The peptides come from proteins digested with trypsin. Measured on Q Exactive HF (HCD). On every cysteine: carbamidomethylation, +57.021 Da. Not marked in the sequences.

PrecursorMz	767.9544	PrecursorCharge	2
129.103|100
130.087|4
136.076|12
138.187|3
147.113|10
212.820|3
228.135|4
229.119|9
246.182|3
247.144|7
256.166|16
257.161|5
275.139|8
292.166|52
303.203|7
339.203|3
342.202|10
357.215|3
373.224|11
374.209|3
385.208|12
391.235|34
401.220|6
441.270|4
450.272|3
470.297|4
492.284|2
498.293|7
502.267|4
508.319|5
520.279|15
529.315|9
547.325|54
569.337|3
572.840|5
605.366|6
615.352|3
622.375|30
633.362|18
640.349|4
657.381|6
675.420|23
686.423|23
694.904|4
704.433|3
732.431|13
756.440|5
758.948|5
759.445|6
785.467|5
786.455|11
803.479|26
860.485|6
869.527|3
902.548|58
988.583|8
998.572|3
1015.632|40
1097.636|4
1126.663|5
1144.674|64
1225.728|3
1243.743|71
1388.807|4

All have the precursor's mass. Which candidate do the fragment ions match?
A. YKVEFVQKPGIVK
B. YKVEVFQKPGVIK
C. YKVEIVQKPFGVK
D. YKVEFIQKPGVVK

C = YKVEIVQKPFGVK.

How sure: 0.99
What each peak is:
y(1) +K 147.113
y(2) +V 246.182
y(3) +G 303.203
y(4) +F 450.272
y(5) +P 547.325
y(6) +K 675.420
y(7) +Q 803.479
y(8) +V 902.548
y(9) +I 1015.632
y(9)(2+) 508.319
y(10) +E 1144.674
y(10)(2+) 572.840
y(11) +V 1243.743
y(11)(2+) 622.375
y(12)(2+) +K 686.423
b(2) +YK 292.166
b(3) +V 391.235
b(4) +E 520.279
b(5) +I 633.362
b(6) +V 732.431
b(7) +Q 860.485
b(8) +K 988.583
b(12) 1388.807
b(12)(2+) 694.904
y(1)-H2O 129.103
y(1)-NH3 130.087
y(7)-NH3 786.455
y(10)-H2O 1126.663
y(11)-H2O 1225.728
b(2)-NH3 275.139
b(3)-H2O 373.224
b(3)-NH3 374.209
b(4)-H2O 502.267
b(5)-H2O 615.352
a(4) 492.284
a(5) 605.366
a(6) 704.433
precursor-H2O(2+) 758.948
precursor-NH3(2+) 759.445
internal VQ 228.135
internal VE 229.119
internal QK 257.161
internal KVE-H2O 339.203
internal VEI 342.202
internal KVE 357.215
internal PFGV 401.220
internal VEIV 441.270
internal KVEI 470.297
imm(Y) 136.076